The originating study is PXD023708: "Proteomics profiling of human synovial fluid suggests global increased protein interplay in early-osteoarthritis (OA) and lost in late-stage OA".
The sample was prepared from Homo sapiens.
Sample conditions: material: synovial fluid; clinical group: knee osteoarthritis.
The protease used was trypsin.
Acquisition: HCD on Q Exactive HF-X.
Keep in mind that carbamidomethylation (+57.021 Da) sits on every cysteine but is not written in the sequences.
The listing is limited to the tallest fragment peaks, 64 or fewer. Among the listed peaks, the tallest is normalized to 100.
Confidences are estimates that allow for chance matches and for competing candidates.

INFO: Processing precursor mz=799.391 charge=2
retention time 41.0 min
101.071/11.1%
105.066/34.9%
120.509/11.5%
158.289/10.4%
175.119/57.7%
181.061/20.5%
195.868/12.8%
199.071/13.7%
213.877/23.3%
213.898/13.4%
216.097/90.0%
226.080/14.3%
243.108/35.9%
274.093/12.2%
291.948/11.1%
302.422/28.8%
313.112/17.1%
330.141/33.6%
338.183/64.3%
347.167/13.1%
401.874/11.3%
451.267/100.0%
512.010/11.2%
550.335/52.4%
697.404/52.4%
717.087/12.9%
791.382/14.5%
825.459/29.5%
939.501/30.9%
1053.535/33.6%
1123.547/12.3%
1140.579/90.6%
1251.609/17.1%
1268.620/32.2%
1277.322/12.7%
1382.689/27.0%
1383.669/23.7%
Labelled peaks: 101.071 = imm Q, 175.119 = y1, 199.071 = b2-NH3, 216.097 = b2, 243.108 = int QN, 313.112 = b3-NH3, 330.141 = b3, 338.183 = y2, 451.267 = y3, 550.335 = y4, 697.404 = y5, 825.459 = y6, 939.501 = y7, 1123.547 = y9-NH3, 1140.579 = y9, 1251.609 = y10-NH3, 1382.689 = y11
First choice: SQNQSNNQFVLYR
ID confidence: 99%
Mods: none | Elemental formula: C68H104N22O23 | Theoretical neutral mass: 1596.7645 Da | Share of listed intensity explained: 67% | Cleavages seen: 10 of 12 | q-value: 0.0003 | Protein: Kininogen-1 (KNG1, P01042) | Species: Homo sapiens | Precursor neutral mass: 1596.767 Da | Residues whose order the peaks leave open: S1-Q2, S5-N6